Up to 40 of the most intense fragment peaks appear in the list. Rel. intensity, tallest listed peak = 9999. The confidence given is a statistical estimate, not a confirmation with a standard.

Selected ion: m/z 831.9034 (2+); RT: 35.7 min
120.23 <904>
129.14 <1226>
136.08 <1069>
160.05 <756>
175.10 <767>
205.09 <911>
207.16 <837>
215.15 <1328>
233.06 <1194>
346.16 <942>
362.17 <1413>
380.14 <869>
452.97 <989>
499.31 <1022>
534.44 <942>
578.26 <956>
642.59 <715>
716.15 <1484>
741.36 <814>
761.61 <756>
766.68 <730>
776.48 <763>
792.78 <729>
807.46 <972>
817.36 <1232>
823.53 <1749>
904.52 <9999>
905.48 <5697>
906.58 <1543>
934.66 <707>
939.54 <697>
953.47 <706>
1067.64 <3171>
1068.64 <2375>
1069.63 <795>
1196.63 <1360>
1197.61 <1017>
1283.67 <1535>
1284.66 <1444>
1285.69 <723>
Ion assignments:
y6	807.46
y7 +P	904.52
y7++	452.97
y8 +Y	1067.64
y8++	534.44
y9 +E	1196.63
y10 +S	1283.67
y10++	642.59
y11++ +F	716.15
y12++ +T	766.68
b2 +MT	233.06
b3 +F	380.14
y1-H2O	129.14
b2-H2O	215.15
b3-H2O	362.17
b5-H2O	578.26
b6-H2O	741.36
a2	205.09
immonium F	120.23
immonium Y	136.08
y7 isotope	905.48
y8 isotope	1068.64
y9 isotope	1197.61
y10 isotope	1284.66
Ranked matches:
#1 MTFSEYPYNNLRK, 99%
PTMs: none; Formula: C75H111N19O22S; Precursor error: +3.0 ppm; Share of listed intensity explained: 75%; Species: Mus musculus; Measured neutral mass: 1661.792 Da; Residues the ladder does not order: Y8-K13

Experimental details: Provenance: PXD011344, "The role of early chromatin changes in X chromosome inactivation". Taxonomy: Mus musculus. The study examines the order of chromatin and transcription changes during X chromosome loss of activity, induced by doxycycline-driven Xist expression in female mouse embryonic stem cells. To find HDAC3 interaction partners, anti-FLAG immunoprecipitations from endogenously 3xFLAG-tagged HDAC3 cells were compared with untagged parental cells by label-free mass spectrometry, in five replicates each. Proteolysis: trypsin. Which instrument and fragmentation? Orbitrap Fusion and HCD. Fragments were measured at unit resolution, so match them within 0.5 m/z.